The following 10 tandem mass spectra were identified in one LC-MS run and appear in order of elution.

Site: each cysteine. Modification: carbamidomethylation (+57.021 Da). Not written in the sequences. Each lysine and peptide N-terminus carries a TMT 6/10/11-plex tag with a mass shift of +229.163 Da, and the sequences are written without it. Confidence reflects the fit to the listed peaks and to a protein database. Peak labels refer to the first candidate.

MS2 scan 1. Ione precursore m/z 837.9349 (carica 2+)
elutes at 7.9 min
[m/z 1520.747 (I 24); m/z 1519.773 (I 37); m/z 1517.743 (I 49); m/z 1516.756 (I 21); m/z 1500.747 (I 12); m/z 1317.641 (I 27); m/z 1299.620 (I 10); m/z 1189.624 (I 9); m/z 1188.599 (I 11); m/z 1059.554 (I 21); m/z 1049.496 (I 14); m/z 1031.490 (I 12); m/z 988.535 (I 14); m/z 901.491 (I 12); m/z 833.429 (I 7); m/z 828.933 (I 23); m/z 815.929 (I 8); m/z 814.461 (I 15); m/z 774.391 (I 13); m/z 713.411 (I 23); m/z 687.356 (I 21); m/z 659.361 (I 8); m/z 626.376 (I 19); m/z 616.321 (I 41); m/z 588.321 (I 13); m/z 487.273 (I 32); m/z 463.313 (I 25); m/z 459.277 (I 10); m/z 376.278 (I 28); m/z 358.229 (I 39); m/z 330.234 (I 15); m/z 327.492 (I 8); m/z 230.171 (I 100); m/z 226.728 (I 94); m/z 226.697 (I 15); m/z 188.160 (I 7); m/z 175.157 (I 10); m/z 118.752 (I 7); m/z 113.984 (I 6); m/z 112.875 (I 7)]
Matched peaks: 376.278 y1 +K, 463.313 y2 +S, 626.376 y3 +Y, 713.411 y4 +S, 814.461 y5 +T, 901.491 y6 +S, 988.535 y7 +S, 1059.554 y8 +A, 1188.599 y9 +E, 1317.641 y10 +E, 358.229 b1 +Q, 487.273 b2 +E, 616.321 b3 +E, 687.356 b4 +A, 774.391 b5 +S, 1049.496 b8 +STS, 1299.620 b10 +YS, 1031.490 b8-18, 330.234 a1, 459.277 a2, 588.321 a3, 659.361 a4, 828.933 precursor-18(2+), 230.171 whole tag
Putative peptide: QEEASSTSYSK
Conf.: 90%
Chemical formula: C65[13C]8H117N15[15N]2O27
Backbone bonds with an ion: 10 of 10
Residues whose order the peaks leave open: none

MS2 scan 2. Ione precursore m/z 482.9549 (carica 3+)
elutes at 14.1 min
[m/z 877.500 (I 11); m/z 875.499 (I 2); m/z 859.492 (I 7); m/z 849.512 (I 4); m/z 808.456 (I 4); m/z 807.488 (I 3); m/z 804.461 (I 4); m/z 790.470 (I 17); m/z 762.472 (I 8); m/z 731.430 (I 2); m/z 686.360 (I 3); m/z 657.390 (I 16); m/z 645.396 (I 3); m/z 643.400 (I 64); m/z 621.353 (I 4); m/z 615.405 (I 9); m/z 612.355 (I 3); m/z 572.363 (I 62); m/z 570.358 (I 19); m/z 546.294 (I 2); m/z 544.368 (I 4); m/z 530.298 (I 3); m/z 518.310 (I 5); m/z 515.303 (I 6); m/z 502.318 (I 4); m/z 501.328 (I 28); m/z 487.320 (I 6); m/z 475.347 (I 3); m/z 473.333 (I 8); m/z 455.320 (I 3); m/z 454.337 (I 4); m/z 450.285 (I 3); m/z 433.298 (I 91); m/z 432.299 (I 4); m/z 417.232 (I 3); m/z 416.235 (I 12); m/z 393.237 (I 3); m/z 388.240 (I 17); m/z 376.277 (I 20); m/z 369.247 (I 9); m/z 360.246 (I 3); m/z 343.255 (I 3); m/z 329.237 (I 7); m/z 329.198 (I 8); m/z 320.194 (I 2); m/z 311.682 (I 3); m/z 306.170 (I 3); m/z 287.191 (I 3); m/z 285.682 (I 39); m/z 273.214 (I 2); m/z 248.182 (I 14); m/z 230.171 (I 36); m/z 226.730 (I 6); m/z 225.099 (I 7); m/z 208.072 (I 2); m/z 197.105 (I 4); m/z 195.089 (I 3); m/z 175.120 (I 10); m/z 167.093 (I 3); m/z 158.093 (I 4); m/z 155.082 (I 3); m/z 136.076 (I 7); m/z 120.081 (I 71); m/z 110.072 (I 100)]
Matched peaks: 376.277 y1 +K, 433.298 y2 +G, 570.358 y3 +H, 285.682 y3(2+), 657.390 y4 +S, 329.198 y4(2+), 804.461 y5 +F, 875.499 y6 +A, 287.191 b1 +G, 388.240 b2 +T, 501.328 b3 +I, 572.363 b4 +A, 643.400 b5 +A, 790.470 b6 +F, 877.500 b7 +S, 320.194 y4-18(2+), 859.492 b7-18, 360.246 a2, 473.333 a3, 544.368 a4, 615.405 a5, 762.472 a6, 849.512 a7, 167.093 HG-28 internal, 195.089 HG internal, 197.105 SH-28 internal, 225.099 SH internal, 110.072 Imm-H, 120.081 Imm-F, 230.171 whole tag
Putative peptide: GTIAAFSHGK
Conf.: 90%
Chemical formula: C60[13C]8H109N15[15N]2O17
Backbone bonds with an ion: 9 of 9
Residues whose order the peaks leave open: none

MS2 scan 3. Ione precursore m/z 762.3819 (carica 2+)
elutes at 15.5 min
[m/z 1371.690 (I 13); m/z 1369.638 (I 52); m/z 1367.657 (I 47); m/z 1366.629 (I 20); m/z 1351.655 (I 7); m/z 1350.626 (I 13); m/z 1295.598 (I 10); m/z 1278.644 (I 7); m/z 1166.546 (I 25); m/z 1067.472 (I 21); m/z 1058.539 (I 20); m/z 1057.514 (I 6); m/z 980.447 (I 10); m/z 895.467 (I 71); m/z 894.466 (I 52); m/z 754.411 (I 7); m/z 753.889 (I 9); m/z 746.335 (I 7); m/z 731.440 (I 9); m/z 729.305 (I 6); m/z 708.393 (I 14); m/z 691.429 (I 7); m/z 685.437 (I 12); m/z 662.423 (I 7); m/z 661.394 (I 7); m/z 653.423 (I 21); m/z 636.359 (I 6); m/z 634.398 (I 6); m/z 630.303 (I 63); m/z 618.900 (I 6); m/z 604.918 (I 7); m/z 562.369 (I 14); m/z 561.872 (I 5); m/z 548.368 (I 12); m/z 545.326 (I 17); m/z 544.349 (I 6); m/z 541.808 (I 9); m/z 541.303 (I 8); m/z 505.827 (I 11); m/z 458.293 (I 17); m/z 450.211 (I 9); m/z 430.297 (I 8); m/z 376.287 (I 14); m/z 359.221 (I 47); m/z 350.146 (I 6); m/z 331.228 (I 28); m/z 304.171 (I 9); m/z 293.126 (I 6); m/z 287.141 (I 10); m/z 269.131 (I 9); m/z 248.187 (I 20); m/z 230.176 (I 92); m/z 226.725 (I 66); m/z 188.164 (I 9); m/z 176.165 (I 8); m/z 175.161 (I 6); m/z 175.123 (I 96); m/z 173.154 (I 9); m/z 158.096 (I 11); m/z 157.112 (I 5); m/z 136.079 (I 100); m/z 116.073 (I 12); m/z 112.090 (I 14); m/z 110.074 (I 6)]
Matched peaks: 175.123 y1 +R, 304.171 y2 +E, 630.303 y4 +YY, 359.221 b1 +E, 458.293 b2 +V, 545.326 b3 +S, 708.393 b4 +Y, 894.466 b6 +AD, 157.112 y1-18, 158.096 y1-17, 287.141 y2-17, 450.211 y3-17, 331.228 a1, 430.297 a2, 350.146 YAD internal, 112.090 Imm-R-17, 136.079 Imm-Y, 230.176 whole tag
Putative peptide: EVSYADYYER
Conf.: 99%
Chemical formula: C66[13C]4H99N14[15N]O23
Backbone bonds with an ion: 7 of 9
Residues whose order the peaks leave open: A5-D6

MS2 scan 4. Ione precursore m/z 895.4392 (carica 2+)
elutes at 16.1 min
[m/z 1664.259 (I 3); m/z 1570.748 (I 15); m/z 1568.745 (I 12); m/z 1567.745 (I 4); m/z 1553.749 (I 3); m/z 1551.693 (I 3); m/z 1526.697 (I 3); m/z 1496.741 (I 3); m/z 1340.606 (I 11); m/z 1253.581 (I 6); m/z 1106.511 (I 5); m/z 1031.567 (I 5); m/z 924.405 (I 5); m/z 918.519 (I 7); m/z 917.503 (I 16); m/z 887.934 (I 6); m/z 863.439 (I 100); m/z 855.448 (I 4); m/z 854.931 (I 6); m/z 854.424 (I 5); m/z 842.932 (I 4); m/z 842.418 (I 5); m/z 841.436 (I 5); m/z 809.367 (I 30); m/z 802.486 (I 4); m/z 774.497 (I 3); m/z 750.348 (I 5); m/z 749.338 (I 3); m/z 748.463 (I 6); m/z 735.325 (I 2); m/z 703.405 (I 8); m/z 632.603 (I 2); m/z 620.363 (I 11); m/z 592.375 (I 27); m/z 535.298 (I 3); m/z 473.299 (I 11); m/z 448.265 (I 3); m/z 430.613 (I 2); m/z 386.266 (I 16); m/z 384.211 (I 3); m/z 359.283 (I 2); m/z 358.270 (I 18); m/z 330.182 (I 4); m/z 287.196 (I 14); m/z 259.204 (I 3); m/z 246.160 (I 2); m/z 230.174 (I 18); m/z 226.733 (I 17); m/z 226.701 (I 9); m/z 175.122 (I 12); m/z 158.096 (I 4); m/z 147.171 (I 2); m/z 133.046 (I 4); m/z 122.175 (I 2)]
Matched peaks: 175.122 y1 +R, 246.160 y2 +A, 448.265 y4 +TT, 535.298 y5 +S, 809.367 y7 +NC, 924.405 y8 +D, 287.196 b1 +G, 386.266 b2 +V, 473.299 b3 +S, 620.363 b4 +F, 158.096 y1-17, 330.182 y3-17, 1106.511 y10-64, 1253.581 y11-64, 1340.606 y12-64, 703.405 b5-64, 802.486 b6-64, 917.503 b7-64, 1526.697 b12-18, 259.204 a1, 358.270 a2, 592.375 a4, 863.439 precursor-64(2+), 133.046 Imm-C(cam), 230.174 whole tag, 918.519 b7-64 M+1
Putative peptide: GVSFM(ox)VDNCSTTAR
Conf.: 99%
Chemical formula: C70[13C]4H121N20[15N]O26S2
Backbone bonds with an ion: 10 of 13
Residues whose order the peaks leave open: M5-V6, N8-C9

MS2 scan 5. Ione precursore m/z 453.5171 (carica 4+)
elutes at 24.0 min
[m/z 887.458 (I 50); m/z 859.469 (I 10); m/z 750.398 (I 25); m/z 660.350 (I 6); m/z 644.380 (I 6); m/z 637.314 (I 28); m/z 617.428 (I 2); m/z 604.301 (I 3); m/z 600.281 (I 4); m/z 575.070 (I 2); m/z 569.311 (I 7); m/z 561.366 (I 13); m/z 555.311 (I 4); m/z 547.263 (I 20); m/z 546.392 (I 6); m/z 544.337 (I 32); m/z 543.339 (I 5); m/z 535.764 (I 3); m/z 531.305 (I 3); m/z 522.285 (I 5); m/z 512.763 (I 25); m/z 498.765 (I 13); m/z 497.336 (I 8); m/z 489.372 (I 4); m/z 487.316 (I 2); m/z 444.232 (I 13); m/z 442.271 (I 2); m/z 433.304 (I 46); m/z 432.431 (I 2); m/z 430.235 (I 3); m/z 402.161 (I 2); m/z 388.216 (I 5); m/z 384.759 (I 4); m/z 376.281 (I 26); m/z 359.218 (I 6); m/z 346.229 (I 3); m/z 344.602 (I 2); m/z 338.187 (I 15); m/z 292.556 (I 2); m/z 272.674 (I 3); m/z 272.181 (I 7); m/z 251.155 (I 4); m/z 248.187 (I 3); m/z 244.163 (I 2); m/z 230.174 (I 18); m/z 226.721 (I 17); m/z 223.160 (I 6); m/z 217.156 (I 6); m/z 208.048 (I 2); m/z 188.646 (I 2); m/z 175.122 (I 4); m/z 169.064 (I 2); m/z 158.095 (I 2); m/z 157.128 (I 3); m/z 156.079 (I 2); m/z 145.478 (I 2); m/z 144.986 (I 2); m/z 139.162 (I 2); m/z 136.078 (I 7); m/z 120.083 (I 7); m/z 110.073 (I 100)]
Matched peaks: 376.281 y1 +K, 188.646 y1(2+), 433.304 y2 +G, 217.156 y2(2+), 561.366 y3 +Q, 359.218 b1 +E, 522.285 b2 +Y, 637.314 b3 +D, 750.398 b4 +L, 887.458 b5 +H, 444.232 b5(2+), 512.763 b6(2+) +H, 569.311 b7(2+) +I, 544.337 y3-17, 272.674 y3-17(2+), 859.469 a5, 223.160 LH-28 internal, 251.155 LH internal, 388.216 LHH internal, 110.073 Imm-H, 136.078 Imm-Y, 230.174 whole tag
Putative peptide: EYDLHHILQGK
Conf.: 99%
Chemical formula: C77[13C]8H133N19[15N]2O22
Backbone bonds with an ion: 10 of 10
Residues whose order the peaks leave open: none

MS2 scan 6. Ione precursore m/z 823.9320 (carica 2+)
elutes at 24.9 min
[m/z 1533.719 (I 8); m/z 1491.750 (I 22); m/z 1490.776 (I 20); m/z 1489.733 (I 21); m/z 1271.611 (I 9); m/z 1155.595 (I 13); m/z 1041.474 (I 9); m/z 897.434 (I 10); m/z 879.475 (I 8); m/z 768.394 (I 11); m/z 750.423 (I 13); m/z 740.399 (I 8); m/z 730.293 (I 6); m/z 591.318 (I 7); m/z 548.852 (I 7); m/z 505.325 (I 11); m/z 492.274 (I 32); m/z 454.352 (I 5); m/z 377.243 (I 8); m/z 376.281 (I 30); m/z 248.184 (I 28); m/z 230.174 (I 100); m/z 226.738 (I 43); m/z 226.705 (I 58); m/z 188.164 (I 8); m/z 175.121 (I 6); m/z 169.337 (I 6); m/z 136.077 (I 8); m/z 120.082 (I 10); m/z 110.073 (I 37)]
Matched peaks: 376.281 y1 +K, 505.325 y2 +E, 750.423 y5 +GST, 879.475 y6 +E, 1155.595 y8 +FE, 377.243 b1 +F, 492.274 b2 +D, 768.394 b4 +FE, 897.434 b5 +E, 1041.474 b7 +GS, 740.399 a4, 120.082 Imm-F, 230.174 whole tag
Putative peptide: FDFEEGSTEK
Conf.: 99%
Chemical formula: C68[13C]8H113N13[15N]2O25
Backbone bonds with an ion: 7 of 9
Residues whose order the peaks leave open: F3-E4, G6-S7

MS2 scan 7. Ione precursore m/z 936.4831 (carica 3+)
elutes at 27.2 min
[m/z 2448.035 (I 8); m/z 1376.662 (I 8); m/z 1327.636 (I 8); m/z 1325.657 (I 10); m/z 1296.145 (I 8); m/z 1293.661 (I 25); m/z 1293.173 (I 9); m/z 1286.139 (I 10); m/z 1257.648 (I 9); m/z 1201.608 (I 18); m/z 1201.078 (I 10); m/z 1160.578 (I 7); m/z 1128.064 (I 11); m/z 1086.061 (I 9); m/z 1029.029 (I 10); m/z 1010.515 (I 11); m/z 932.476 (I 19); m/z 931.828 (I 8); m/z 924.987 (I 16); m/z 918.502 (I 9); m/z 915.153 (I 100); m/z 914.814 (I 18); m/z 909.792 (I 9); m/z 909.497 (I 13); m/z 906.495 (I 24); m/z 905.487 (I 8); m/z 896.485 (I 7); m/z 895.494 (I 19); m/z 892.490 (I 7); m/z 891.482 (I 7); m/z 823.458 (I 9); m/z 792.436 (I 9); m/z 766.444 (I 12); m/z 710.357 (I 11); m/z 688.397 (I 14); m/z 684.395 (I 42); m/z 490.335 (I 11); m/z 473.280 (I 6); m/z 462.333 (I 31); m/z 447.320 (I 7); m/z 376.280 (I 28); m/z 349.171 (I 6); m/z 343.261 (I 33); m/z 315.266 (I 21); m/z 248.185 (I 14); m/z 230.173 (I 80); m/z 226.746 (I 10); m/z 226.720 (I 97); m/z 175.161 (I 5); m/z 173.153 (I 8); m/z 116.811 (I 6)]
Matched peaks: 376.280 y1 +K, 766.444 y5, 895.494 y6 +E, 1010.515 y7 +D, 684.395 y8(2+) +K, 792.436 y10(2+) +TD, 906.495 y12(2+) +VE, 1086.061 y15(2+) +DED, 343.261 b1 +L, 490.335 b2 +F, 1325.657 b9, 688.397 b4-64, 932.476 b6-64, 1160.578 b8-64, 1376.662 b10-64, 315.266 a1, 462.333 a2, 915.153 precursor-64(3+), 230.173 whole tag, 896.485 y6 M+1
Putative peptide: LFM(ox)DEDVETDKDEASTMK
Conf.: 99%
Chemical formula: C111[13C]12H198N23[15N]3O43S2
Backbone bonds with an ion: 11 of 17
Residues whose order the peaks leave open: D4-D6, V7-E8, A14-M17

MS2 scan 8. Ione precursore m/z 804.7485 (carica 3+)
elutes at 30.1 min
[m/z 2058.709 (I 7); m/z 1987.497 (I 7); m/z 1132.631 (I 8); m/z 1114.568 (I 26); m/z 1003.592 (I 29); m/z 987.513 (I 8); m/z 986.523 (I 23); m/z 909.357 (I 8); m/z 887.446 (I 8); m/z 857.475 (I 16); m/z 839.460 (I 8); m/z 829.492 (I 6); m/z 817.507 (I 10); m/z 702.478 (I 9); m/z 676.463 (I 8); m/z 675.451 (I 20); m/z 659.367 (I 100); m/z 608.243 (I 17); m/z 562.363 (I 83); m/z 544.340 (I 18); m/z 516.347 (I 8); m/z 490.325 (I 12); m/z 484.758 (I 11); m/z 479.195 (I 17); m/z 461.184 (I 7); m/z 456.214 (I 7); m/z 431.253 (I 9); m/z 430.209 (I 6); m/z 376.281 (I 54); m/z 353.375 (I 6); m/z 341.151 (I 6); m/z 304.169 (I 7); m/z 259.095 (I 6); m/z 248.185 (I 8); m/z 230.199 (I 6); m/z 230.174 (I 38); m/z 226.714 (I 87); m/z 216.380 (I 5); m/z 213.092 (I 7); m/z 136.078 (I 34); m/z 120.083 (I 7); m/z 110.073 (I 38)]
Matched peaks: 376.281 y1 +K, 562.363 y2 +W, 675.451 y3 +I, 431.253 b2 +SN, 544.340 b3 +I, 659.367 b4 +D, 857.475 b6 +PT, 986.523 b7 +E, 1114.568 b8 +Q, 839.460 b6-18, 516.347 a3, 213.092 DP internal, 259.095 EE internal, 456.214 PTEQ internal, 136.078 Imm-Y, 230.174 whole tag, 676.463 y3 M+1, 987.513 b7 M+1
Putative peptide: SNIDPTEQYSDEEIWK
Conf.: 99%
Chemical formula: C101[13C]8H164N22[15N]2O37
Backbone bonds with an ion: 9 of 15
Residues whose order the peaks leave open: S1-N2, P5-T6, Y9-E13

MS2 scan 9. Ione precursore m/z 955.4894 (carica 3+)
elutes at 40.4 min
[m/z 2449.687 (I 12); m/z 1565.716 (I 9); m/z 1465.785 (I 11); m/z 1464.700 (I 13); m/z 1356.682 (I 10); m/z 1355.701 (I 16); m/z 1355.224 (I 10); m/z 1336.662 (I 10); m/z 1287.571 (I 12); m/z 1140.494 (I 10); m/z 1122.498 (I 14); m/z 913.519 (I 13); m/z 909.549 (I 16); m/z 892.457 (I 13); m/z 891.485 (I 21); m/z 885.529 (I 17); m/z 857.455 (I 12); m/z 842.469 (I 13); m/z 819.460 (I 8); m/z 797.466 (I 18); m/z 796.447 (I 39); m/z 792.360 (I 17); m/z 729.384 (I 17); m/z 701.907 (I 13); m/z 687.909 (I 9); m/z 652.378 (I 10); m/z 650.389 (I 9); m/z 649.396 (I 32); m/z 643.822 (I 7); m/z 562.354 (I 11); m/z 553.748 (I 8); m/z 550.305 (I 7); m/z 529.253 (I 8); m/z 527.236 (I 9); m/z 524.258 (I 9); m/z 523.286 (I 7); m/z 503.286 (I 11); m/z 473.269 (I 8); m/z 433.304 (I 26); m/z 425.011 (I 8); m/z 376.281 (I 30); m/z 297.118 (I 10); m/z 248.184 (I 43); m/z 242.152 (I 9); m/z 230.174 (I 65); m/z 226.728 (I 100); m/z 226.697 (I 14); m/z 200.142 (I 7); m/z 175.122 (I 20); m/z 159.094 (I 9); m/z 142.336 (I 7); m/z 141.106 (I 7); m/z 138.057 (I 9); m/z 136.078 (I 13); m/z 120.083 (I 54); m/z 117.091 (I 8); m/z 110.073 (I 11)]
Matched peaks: 376.281 y1 +K, 433.304 y2 +G, 562.354 y3 +E, 649.396 y4 +S, 796.447 y5 +F, 909.549 y6 +L, 1336.662 y10, 473.269 b2 +EN, 792.360 b5 +M(ox)GD, 1140.494 b8 +NFS, 1287.571 b9 +F, 891.485 y6-18, 503.286 y7-18(2+), 1122.498 b8-18, 1464.700 b11-64, 120.083 Imm-F, 230.174 whole tag, 650.389 y4 M+1
Putative peptide: ENM(ox)GDNFSFLQQGQNLFSEGK
Conf.: 99%
Chemical formula: C119[13C]8H192N30[15N]2O41S
Backbone bonds with an ion: 11 of 20
Residues whose order the peaks leave open: E1-N2, M3-D5, N6-S8, L10-Q11, Q12-N15

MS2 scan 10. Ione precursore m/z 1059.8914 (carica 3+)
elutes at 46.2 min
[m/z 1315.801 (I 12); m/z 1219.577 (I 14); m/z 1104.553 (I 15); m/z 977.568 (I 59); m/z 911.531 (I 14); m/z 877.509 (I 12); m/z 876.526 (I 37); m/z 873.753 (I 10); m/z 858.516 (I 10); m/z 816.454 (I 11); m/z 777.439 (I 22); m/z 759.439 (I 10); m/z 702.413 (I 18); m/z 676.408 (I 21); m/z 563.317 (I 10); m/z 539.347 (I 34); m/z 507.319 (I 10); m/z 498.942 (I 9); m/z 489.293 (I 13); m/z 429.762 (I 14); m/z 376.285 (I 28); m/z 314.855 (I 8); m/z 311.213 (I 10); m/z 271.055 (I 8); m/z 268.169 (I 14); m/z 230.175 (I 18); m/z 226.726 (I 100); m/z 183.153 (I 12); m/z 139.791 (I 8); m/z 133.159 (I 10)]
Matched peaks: 376.285 y1 +K, 539.347 y2 +Y, 702.413 y3 +Y, 816.454 y4 +N, 1104.553 y6 +CQ, 1219.577 y7 +D, 563.317 b3 +EGF, 676.408 b4 +I, 777.439 b5 +T, 876.526 b6 +V, 977.568 b7 +T, 1315.801 b11, 759.439 b5-18, 858.516 b6-18, 268.169 PLG internal, 230.175 whole tag
Putative peptide: EGFITVTPLGALSQTDVDCQNYYK
Conf.: 90%
Chemical formula: C136[13C]8H223N31[15N]2O45S
Backbone bonds with an ion: 12 of 23
Residues whose order the peaks leave open: E1-F3, P8-A11, L12-V17, C19-Q20

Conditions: Organism: Arabidopsis thaliana. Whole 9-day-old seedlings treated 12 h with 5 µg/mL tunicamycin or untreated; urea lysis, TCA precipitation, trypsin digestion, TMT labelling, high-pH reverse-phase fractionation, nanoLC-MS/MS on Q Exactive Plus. Peptides were generated by digestion with trypsin. Fragmentation type: HCD.